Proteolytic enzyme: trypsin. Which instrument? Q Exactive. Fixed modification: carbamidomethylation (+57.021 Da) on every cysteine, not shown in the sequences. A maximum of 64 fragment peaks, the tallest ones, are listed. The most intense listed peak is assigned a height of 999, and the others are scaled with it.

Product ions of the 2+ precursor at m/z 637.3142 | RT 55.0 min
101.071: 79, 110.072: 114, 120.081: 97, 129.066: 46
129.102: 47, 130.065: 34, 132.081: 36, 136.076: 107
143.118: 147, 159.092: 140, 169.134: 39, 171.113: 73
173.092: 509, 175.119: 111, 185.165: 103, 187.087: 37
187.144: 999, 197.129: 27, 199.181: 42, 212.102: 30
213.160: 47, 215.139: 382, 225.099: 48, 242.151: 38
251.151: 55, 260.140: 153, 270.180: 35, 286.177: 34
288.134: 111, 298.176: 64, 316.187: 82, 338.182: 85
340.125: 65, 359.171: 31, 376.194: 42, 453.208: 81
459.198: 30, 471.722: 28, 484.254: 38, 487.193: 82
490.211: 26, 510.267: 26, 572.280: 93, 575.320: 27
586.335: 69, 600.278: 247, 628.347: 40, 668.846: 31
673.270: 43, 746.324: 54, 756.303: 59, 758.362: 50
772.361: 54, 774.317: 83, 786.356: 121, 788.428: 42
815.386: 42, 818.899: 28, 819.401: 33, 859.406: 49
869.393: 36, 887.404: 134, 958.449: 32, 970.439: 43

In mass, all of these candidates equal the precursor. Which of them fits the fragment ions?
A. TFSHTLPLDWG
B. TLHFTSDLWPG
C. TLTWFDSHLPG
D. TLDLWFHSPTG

TLTWFDSHLPG, labeled C. Matched b and y ions: 0 for A, 3 for B, 7 for C and 1 for D.

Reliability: near certain, 99%
Annotated peaks:
Imm-H	110.072
Imm-F	120.081
Imm-W	159.092
y(2)	173.092
a(2)	187.144
b(2)-H2O	197.129
b(2)	215.139
internal-SH	225.099
internal-HL	251.151
internal-TW-CO	260.140
y(3)	286.177
internal-TW	288.134
b(3)-H2O	298.176
b(3)	316.187
internal-SHL	338.182
internal-DSH	340.125
internal-DSHL	453.208
b(4)-H2O	484.254
internal-FDSH	487.193
y(5)	510.267
y(7)	772.361
y(8)	958.449
b(8)-H2O	970.439